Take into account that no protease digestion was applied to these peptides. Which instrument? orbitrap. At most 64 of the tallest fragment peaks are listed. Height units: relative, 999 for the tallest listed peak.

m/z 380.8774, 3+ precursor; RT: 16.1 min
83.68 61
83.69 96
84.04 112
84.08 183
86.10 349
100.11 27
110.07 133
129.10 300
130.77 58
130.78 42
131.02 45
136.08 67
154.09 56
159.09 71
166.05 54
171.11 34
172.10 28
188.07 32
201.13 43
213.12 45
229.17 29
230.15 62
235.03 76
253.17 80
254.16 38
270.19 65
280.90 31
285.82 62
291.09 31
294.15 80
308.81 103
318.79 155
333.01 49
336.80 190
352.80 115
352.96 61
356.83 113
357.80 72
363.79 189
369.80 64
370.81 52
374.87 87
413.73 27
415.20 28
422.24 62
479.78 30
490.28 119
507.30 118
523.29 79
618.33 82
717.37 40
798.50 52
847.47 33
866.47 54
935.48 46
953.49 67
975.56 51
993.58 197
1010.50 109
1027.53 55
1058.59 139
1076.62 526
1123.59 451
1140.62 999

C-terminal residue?
M, that is, methionine.

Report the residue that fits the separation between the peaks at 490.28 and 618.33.
Difference 128.05, in line with glutamine (Q) (residue mass 128.06).

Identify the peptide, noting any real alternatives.
IRYGQTKKM[+15.9949]
Reliability: very high

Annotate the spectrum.
84.04 [immonium Q-NH3] | 84.08 [immonium K-NH3] | 86.10 [immonium L/I] | 136.08 [immonium Y] | 166.05 [y1] | 230.15 [y2-CH4SO] | 253.17 [b2-NH3] | 270.19 [b2] | 294.15 [y2] | 374.87 [prec-H2O+++] | 422.24 [y3] | 479.78 [b8-NH3++] | 490.28 [b4] | 523.29 [y4] | 618.33 [b5] | 847.47 [b7] | 975.56 [b8] | 1010.50 [y8-NH3] | 1027.53 [y8] | 1140.62 [prec]

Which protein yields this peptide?
Serine--tRNA ligase, cytoplasmic (SARS1, P49591), residues 408 to 416.

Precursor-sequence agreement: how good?
The error is -1.5 ppm, given a calculated m/z of 380.8780.

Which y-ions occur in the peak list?
y1, y2, y3, y4 and y8.